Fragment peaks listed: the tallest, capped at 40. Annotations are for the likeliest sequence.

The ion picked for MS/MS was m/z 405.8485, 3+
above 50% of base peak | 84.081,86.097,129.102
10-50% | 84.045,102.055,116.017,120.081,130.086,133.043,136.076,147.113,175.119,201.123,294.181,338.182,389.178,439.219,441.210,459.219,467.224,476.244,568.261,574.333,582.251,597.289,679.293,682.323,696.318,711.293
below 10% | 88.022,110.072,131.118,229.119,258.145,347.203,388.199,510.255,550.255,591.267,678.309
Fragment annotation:
* 147.113 = y_1
* 294.181 = y_2
* 510.255 = y_4
* 597.289 = y_5
* 459.219 = b_5
* 129.102 = y_1-H2O
* 130.086 = y_1-NH3
* 441.210 = b_5-H2O
* 84.081 = Imm-K-NH3
* 120.081 = Imm-F
* 133.043 = Imm-C(cam)
Ranked matches:
- KADGSC(cam)STDFK [almost certain, 99%]
Formula: C49H78N14O20S
Precursor mass error: -0.1 ppm
Bond coverage: 5 of 10

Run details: Sample origin: Mus musculus. Enzymatic digestion was performed using trypsin. The instrument used was Q Exactive Plus.